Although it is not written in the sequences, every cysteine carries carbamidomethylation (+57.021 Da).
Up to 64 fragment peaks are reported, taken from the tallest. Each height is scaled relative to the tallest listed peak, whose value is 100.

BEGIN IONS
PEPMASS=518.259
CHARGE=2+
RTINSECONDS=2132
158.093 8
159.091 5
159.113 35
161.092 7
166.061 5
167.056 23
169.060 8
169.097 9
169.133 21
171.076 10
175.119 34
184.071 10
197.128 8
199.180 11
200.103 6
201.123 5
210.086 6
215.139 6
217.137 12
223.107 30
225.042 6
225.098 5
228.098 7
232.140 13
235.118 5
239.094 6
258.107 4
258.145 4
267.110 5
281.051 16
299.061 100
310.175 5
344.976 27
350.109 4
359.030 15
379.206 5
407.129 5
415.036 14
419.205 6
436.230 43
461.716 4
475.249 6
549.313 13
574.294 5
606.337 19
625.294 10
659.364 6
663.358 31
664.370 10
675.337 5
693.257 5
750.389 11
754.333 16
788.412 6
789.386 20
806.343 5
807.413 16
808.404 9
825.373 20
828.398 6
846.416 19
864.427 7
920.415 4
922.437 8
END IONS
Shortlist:
  LPAEAESYR, 90%
Mods: none
Elemental formula: C45H70N12O16
Calculated mass: 1034.5033 Da
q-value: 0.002
Order not shown by the fragments: A5-Y8
Assignments: y1+ at 175.119; y5+ at 625.294; y6+ at 754.333; y7+ at 825.373; y8++ at 461.716; y1-NH3+ at 158.093

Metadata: Experimental condition: organism: Eulimnogammarus verrucosus; material: hemocytes. Peptides were generated by digestion with trypsin. MS instrument: Q Exactive.